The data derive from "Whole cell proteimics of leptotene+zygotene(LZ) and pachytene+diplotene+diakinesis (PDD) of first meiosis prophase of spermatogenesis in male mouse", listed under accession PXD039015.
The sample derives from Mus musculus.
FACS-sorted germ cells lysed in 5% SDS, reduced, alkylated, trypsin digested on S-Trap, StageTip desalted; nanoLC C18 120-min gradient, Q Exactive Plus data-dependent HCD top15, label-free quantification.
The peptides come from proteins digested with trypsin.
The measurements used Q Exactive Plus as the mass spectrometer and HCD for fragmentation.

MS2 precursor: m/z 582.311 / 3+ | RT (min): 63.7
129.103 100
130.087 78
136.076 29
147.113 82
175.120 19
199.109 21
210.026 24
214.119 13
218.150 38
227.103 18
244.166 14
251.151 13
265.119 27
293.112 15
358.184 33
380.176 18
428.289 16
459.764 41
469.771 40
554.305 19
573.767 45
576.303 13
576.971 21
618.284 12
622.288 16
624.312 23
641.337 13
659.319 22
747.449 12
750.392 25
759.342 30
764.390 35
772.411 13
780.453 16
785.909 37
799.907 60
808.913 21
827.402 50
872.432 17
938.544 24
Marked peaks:
m/z 129.103: y1-H2O
m/z 130.087: y1-NH3
m/z 136.076: imm(Y)
m/z 147.113: y1
m/z 218.150: y2
m/z 358.184: b3
m/z 428.289: y4
m/z 459.764: y8^2+
m/z 554.305: b5
m/z 576.303: parent-H2O^3+
m/z 624.312: b6-NH3
m/z 641.337: b6
m/z 659.319: b12^2+
m/z 747.449: y6
m/z 764.390: b14^2+
m/z 799.907: b15^2+
m/z 827.402: b8
Peptide candidates:
* SNRPVSADGNYRPLAK (confident)
PTMs: none; Elemental formula: C74H121N25O24; Theoretical neutral mass: 1743.9016 Da; Bond coverage: 8 of 15; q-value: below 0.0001; Protein match: Pericentriolar material 1 protein (Pcm1, Q9R0L6); Precursor neutral mass: 1743.911 Da; Order taken from the database: S1-R3, P4-V5, A7-D8, G9-N10, Y11-R12, P13-L14